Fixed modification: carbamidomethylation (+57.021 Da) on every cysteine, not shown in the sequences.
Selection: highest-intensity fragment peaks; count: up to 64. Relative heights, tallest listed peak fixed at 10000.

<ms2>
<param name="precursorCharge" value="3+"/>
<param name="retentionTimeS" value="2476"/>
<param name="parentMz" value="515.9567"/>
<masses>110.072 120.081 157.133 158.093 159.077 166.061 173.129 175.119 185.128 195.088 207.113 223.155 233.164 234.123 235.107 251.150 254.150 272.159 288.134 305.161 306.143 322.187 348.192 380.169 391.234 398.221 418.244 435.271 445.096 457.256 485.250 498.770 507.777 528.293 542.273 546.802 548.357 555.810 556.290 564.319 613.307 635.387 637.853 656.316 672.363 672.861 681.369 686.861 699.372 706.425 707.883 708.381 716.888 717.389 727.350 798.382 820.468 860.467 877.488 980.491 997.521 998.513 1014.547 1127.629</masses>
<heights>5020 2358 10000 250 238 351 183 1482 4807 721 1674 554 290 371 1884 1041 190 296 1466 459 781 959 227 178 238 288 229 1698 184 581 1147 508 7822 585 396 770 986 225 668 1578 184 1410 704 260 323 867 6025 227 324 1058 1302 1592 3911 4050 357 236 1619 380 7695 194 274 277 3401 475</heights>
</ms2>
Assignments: y1+ +R (175.119), y2+ +F (322.187), y3+ +L (435.271), y4+ +L (548.357), y5+ +S (635.387), y6+ +A (706.425), y7+ +N (820.468), y8+ +G (877.488), y9+ +H (1014.547), y9++ (507.777), y10+ +L (1127.629), y10++ (564.319), y11++ +F (637.853), y12++ +S (681.369), y13++ +A (716.888), b2+ +LA (185.128), b3+ +S (272.159), b10+ (998.513), y1-NH3+ (158.093), y2-NH3+ (305.161), y3-NH3+ (418.244), y8-NH3+ (860.467), y9-NH3+ (997.521), y9-H2O++ (498.770), y10-NH3++ (555.810), y12-H2O++ (672.363), y12-NH3++ (672.861), y13-H2O++ (707.883), b3-H2O+ (254.150), b7-H2O+ (708.381), b10-H2O+ (980.491), a2+ (157.133), internal-AS (159.077), internal-HG (195.088), internal-SF-CO (207.113), internal-LH-CO (223.155), internal-SF (235.107), internal-LH (251.150), internal-ASF-H2O (288.134), internal-ASF (306.143), internal-SFL (348.192), internal-HGNA (380.169), internal-FLH (398.221), internal-SFLH (485.250), imm(H) (110.072), imm(F) (120.081), y13++ 13C (717.389)
Top candidate: LASFLHGNASLLFR
Confidence in the match: 99%
Next best: n/a
Modifications: none
Calculated monoisotopic mass: 1544.8463 Da
Share of listed intensity explained: 93%
Bonds covered: 13 of 13
Measured neutral mass: 1544.848 Da

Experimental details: Species of origin: Homo sapiens. Precursors were fragmented using HCD.